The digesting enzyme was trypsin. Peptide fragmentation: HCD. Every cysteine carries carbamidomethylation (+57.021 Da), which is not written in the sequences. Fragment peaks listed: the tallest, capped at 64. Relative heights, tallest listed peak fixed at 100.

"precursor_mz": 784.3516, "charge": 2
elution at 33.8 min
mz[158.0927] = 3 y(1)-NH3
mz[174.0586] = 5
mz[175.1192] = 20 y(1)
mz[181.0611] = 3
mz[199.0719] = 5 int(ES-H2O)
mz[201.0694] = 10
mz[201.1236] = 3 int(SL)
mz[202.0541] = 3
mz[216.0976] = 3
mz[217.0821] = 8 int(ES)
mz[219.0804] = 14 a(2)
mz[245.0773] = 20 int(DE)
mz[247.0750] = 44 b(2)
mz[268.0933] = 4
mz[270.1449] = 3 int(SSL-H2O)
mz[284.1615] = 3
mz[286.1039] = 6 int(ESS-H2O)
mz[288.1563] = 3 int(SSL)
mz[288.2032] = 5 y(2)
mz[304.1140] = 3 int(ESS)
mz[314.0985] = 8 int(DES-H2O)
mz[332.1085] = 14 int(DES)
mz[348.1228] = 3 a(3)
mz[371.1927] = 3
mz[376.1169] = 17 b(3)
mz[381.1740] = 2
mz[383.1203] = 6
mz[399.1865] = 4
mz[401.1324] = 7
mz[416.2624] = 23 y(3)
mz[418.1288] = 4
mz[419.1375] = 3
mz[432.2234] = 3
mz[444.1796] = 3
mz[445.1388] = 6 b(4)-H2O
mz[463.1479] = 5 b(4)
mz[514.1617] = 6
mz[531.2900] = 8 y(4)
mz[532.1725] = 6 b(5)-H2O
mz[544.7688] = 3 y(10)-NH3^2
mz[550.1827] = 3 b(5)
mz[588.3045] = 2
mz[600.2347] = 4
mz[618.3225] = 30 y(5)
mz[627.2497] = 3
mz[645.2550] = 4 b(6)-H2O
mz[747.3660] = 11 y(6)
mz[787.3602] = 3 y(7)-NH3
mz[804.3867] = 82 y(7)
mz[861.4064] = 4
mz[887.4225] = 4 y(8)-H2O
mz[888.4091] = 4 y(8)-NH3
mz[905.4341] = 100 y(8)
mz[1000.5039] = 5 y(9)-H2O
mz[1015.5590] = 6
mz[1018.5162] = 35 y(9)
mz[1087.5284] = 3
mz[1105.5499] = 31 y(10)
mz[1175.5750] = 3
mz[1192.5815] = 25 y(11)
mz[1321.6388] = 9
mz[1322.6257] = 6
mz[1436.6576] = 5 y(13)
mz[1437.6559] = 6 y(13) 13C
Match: MDESSLTGESDQIR
Posterior probability: 99%
Error: +3.5 ppm | Intensity explained: 84% | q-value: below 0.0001 | Order not shown by the fragments: none